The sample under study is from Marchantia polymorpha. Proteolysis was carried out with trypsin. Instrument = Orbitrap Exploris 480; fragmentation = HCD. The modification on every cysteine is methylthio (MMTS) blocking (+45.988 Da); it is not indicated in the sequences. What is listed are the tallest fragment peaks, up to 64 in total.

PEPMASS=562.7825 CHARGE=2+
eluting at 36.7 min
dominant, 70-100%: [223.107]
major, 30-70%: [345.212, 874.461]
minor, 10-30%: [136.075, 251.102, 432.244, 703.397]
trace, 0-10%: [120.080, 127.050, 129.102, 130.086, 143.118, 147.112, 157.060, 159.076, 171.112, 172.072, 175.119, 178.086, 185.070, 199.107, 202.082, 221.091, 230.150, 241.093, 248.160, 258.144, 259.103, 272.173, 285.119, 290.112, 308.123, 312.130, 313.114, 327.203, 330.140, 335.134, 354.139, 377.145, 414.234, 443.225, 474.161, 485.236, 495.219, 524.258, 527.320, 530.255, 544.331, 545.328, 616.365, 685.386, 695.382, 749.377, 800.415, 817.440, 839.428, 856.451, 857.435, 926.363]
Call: SYGNSALSPTK
How sure: 99%
Modifications: none | Formula: C48H77N13O18 | Monoisotopic mass: 1123.5510 Da | Precursor mass error: -0.4 ppm | Intensity explained: 89% | Bonds covered: 9 of 10 | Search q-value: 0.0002 | Protein match: Uncharacterized protein (AXG93_3384s1030, A0A176WEW8) | Protein positions: 206-216 | Termini: one end was not made by the enzyme | Order not fixed by the main ion series: S1-Y2
Peak labels:
y1-H2O: 129.10
y1-NH3: 130.09
Imm-Y: 136.08
y1: 147.11
internal SA: 159.08
internal PT-CO: 171.11
internal GN: 172.07
internal PT: 199.11
internal NS: 202.08
internal YG: 221.09
a2: 223.11
y2-H2O: 230.15
internal GNS-H2O: 241.09
y2: 248.16
b2: 251.10
internal GNS: 259.10
b3-H2O: 290.11
b3: 308.12
y3-H2O: 327.20
internal GNSA: 330.14
internal YGN: 335.13
y3: 345.21
y4-H2O: 414.23
y4: 432.24
y5-H2O: 527.32
y5: 545.33
y6: 616.37
y7-H2O: 685.39
y7: 703.40
y8-NH3: 800.42
y8: 817.44
y9-H2O: 856.45
y9-NH3: 857.44
y9: 874.46